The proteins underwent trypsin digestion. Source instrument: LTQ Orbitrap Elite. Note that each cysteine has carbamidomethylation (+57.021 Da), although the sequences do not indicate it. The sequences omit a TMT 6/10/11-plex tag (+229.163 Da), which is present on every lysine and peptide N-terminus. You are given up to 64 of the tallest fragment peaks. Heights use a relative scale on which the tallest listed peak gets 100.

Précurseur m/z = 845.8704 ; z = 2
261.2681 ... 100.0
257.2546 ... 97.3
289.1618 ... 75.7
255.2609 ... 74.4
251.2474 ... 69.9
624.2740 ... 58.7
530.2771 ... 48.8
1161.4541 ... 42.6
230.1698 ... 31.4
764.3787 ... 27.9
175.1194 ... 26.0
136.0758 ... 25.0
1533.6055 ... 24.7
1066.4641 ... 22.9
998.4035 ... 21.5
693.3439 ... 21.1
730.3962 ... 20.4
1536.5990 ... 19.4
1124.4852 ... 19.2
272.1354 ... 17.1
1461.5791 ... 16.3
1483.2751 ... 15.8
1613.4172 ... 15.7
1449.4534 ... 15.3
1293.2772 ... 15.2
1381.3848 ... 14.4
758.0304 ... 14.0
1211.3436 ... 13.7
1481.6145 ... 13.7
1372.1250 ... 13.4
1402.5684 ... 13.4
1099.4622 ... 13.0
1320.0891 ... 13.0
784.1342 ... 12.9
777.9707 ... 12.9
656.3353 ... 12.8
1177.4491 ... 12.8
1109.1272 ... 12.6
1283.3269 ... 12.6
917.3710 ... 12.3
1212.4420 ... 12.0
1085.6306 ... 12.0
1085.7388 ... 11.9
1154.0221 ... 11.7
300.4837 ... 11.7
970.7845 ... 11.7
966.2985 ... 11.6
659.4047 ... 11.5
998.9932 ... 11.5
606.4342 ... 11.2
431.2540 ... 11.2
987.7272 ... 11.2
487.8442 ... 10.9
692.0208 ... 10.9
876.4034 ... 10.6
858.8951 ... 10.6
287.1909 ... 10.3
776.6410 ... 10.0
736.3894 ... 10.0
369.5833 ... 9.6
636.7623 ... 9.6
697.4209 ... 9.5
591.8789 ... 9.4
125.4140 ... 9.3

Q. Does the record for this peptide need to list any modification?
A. Yes - deamidation on N8.

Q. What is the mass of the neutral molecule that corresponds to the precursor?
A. Neutral mass = 2 × (m/z − 1.00728) = 1689.726 Da.

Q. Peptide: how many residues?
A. It contains 13 residues.

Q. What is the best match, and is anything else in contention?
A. GQDYAMGN(deam)GYDNR
ID confidence: firm

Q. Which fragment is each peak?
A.
imm Y 136.0758
y1 175.1194
intact tag 230.1698
y2-NH3 272.1354
b1 287.1909
y2 289.1618
b3 530.2771
y5 624.2740
b4 693.3439
b5 764.3787
y9 998.4035
b9 1124.4852
y10 1161.4541
b11 1402.5684

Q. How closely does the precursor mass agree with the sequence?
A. Calculation gives m/z 845.8701, hence an error of +0.4 ppm.

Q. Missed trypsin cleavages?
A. No.